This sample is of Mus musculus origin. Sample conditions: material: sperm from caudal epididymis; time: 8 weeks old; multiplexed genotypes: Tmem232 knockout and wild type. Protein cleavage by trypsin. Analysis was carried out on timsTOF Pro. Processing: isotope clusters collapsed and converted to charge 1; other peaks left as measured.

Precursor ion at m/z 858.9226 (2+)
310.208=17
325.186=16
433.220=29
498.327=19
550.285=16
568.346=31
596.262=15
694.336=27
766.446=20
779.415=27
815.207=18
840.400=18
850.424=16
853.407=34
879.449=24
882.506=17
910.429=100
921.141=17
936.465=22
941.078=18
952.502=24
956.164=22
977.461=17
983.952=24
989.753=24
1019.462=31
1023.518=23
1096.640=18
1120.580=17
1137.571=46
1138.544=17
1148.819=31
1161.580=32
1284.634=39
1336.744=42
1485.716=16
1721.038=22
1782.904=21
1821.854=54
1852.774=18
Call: FVWFNIGSVDTFER (high)
Modified residues: none; Elemental formula: C82H113N19O22; Monoisotopic mass: 1715.8308 Da; Precursor mass error: -0.1 ppm; Explained intensity: 30%; Backbone bonds with an ion: 5 of 13; Protein match: Mitochondrial inner membrane m-AAA protease component AFG3L1 (Afg3l1, Q920A7); Protein's organism: Mus musculus; Precursor neutral mass: 1715.831 Da; Stretches of unproven order: F1-W3, S8-R14
Explained peaks:
  433.220 b3
  694.336 b5
  850.424 parent-17^2
  853.407 y7
  910.429 y8
  1023.518 y9
  1137.571 y10
  1284.634 y11